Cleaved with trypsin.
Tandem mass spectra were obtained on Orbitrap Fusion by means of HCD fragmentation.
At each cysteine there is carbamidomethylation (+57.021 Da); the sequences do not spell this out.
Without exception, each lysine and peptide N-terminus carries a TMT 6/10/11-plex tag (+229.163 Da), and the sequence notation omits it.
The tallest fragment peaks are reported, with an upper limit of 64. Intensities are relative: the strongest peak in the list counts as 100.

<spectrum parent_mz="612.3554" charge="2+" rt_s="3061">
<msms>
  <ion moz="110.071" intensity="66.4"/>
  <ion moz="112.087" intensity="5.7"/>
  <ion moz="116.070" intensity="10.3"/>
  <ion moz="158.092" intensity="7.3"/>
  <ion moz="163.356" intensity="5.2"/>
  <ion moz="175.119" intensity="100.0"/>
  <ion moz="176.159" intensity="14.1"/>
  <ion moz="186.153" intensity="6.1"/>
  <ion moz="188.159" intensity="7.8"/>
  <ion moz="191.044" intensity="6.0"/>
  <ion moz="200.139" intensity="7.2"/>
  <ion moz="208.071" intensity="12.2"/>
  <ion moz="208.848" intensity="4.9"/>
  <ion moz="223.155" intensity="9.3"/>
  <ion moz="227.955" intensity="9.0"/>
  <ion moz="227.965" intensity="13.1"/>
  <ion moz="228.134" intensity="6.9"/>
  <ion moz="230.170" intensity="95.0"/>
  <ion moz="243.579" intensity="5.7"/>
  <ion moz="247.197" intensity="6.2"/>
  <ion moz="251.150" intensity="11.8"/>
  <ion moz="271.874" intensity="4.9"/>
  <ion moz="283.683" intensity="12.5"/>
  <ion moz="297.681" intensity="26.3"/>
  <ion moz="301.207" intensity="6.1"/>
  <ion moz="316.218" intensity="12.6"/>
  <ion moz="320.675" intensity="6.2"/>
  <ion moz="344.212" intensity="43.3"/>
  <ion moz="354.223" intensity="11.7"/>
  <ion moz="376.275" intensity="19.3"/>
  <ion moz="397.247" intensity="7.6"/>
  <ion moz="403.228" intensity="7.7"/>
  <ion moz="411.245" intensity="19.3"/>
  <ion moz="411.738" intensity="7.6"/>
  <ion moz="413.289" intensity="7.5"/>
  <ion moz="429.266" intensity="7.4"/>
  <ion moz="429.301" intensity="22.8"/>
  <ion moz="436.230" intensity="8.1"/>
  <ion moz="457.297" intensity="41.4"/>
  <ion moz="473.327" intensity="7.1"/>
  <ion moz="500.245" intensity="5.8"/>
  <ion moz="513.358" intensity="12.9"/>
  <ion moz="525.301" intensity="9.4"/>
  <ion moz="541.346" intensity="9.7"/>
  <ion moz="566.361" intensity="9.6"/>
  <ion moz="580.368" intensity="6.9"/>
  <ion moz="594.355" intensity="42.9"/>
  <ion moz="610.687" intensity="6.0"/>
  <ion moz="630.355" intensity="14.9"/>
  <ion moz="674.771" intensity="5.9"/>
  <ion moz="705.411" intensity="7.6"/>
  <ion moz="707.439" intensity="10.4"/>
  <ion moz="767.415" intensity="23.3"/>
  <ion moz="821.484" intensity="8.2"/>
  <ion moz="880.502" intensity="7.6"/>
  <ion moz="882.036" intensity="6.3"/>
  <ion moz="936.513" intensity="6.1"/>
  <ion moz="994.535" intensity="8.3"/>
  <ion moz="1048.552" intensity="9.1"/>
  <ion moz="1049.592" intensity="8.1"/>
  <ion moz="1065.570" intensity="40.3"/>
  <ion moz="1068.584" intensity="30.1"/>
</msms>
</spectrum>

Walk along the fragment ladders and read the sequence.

The uncharged mass of the precursor at m/z 612.3554 (2+) is 1222.696 Da.

The y series goes from the C-terminus, and its starting value is water plus a proton (19.018):
y1 175.119: +156.101 = R
y3 403.228: +228.109 = maybe D + L/I, or E + V, or M + P; order not shown
y5 630.355: +227.127 = maybe A + R, or L/I + N, or Q + V; order not shown
y6 767.415: +137.060 = H
y7 880.502: +113.087 = L/I
From the last y ion to the intact peptide (MH+): 343.20 = N with the terminal +229.16

The b ladder begins at 1.007 (a proton) and is read from the N-terminus:
b1 344.212: +343.205 = N with the terminal +229.16
b2 457.297: +113.085 = L/I
b3 594.355: +137.058 = H
b4 707.439: +113.084 = L/I
b5 821.484: +114.045 = N
b7 1049.592: +228.108 = maybe D + L/I, or E + V, or M + P; order not shown
End of the b ladder to MH+ - H2O: 156.10 = R

The steps fix NLHLN<228.108>R, where a mass stands for residues that they leave open. Any L could be I.

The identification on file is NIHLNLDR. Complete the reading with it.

Gap 228.108 -> LD (228.111)
Calculated mass 1222.699 Da; observed 1222.696 Da.

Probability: 0.99
Ions assigned: 175.12 [y1], 230.17 [intact tag], 110.07 [immonium H], 344.21 [b1], 594.36 [b3], 457.30 [b2], 767.42 [y6], 429.30 [a2], 411.25 [b5^2], 630.36 [y5], 316.22 [a1], 251.15 [int. IH], 354.22 [b4^2], 707.44 [b4], 566.36 [a3], 525.30 [b7^2], 223.16 [int. IH-28], 821.48 [b5], 1049.59 [b7], 403.23 [y3], 880.50 [y7], 158.09 [y1-17], 200.14 [int. LN-28], 228.13 [int. LN], 500.25 [y4-17], 112.09 [immonium R-17]